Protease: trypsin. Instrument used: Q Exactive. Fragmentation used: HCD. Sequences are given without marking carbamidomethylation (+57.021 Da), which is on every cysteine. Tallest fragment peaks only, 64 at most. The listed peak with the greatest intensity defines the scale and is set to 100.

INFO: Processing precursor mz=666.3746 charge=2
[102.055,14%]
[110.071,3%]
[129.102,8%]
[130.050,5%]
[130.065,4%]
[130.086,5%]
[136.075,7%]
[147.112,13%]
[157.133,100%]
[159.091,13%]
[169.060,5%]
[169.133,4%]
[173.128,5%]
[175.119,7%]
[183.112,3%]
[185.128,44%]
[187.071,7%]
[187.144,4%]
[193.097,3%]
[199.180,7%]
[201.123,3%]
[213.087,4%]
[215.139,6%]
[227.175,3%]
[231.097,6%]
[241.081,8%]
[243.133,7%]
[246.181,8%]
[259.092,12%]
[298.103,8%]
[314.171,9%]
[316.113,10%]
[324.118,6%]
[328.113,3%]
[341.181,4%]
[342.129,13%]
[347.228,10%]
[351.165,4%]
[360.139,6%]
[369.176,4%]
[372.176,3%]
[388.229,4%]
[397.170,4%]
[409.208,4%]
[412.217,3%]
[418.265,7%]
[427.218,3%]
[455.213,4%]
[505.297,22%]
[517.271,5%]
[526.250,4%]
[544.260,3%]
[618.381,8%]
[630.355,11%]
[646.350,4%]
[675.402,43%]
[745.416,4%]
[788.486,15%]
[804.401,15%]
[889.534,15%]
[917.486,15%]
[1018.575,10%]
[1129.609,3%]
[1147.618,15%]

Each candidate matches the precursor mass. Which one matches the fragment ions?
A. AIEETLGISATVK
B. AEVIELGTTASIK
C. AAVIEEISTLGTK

It's A: AIEETLGISATVK. Series b and y, matched ions: 14 for A, 3 for B and 2 for C.

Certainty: 99%
Fragment ions:
| m/z | ion |
|---|---|
| 102.055 | imm E |
| 129.102 | y1-H2O |
| 130.086 | y1-NH3 |
| 147.112 | y1 |
| 157.133 | a2 |
| 173.128 | int IS-CO |
| 183.112 | int IS-H2O |
| 185.128 | b2 |
| 187.144 | int TL-CO |
| 201.123 | int IS |
| 213.087 | int ET-H2O |
| 215.139 | int TL |
| 231.097 | int ET |
| 241.081 | int EE-H2O |
| 243.133 | int IE |
| 246.181 | y2 |
| 259.092 | int EE |
| 314.171 | b3 |
| 342.129 | int EET-H2O |
| 347.228 | y3 |
| 360.139 | int EET |
| 372.176 | int IEE |
| 418.265 | y4 |
| 505.297 | y5 |
| 526.250 | b5-H2O |
| 544.260 | b5 |
| 618.381 | y6 |
| 675.402 | y7 |
| 788.486 | y8 |
| 889.534 | y9 |
| 1018.575 | y10 |
| 1129.609 | y11-H2O |
| 1147.618 | y11 |